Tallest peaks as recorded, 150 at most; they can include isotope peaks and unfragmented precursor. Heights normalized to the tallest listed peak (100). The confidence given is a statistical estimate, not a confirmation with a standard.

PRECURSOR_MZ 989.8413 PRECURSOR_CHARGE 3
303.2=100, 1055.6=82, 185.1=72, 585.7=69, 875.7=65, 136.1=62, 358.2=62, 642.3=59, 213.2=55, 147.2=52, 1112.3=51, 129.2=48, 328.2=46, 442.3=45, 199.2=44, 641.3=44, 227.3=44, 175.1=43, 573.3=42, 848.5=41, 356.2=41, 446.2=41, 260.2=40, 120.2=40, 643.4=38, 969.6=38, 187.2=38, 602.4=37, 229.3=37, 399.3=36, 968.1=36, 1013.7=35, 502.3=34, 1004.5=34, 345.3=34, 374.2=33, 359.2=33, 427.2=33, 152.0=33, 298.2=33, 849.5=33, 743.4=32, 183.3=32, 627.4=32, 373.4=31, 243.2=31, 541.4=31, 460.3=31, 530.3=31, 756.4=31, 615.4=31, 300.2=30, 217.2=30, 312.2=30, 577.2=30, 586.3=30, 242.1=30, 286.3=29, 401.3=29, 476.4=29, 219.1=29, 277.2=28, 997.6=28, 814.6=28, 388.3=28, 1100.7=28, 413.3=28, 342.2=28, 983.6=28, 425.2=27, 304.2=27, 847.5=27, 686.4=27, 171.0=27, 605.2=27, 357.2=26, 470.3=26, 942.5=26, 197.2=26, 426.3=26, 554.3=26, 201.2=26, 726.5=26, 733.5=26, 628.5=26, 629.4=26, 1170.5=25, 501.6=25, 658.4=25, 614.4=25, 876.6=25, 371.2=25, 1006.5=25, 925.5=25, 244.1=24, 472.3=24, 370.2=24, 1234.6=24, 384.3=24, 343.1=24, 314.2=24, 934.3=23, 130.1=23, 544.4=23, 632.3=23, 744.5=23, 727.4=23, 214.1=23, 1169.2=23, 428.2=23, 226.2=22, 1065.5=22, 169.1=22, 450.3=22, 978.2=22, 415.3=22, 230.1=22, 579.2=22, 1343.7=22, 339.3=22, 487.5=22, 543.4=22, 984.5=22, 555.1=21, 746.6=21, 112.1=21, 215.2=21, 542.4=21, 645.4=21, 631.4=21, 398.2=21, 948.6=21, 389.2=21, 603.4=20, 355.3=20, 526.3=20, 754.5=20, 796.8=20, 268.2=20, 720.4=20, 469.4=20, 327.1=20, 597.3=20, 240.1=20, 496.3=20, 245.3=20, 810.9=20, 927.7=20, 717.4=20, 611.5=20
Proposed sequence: [Delta:H(2)C(2)]-SVNDVKEDEQILDIGDASAQQLAEILK
Assignment confidence: 75%
Alternative assignments: another sequence or form, 25%
Measured neutral mass: 2966.502 Da
Interpreted peaks: 129.2 y1-H2O, 147.2 y1, 185.1 a2, 213.2 b2, 260.2 y2, 327.1 b3, 355.3 y3-H2O, 373.4 y3, 425.2 b4-NH3, 442.3 b4, 502.3 y4, 541.4 b5, 573.3 y5, 642.3 b11 2+, 686.4 y6, 756.4 b13 2+, 814.6 y7, 942.5 y8, 978.2 b18 2+, 1013.7 y9 or b19 2+, 1100.7 y10, 1170.5 b10, 1343.7 y13

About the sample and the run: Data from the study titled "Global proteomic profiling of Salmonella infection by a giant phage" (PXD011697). Biological source: Salmonella phage SPN3US. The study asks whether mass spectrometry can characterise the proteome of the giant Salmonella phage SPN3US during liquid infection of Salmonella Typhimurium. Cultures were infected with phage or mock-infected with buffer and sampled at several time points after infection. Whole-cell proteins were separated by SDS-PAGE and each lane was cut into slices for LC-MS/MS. Sample conditions: material: cells; medium: M9CA medium with glucose. Enzyme: trypsin. Source instrument: Orbitrap Fusion Lumos. Fragments were measured at unit resolution, so match them within 0.5 m/z.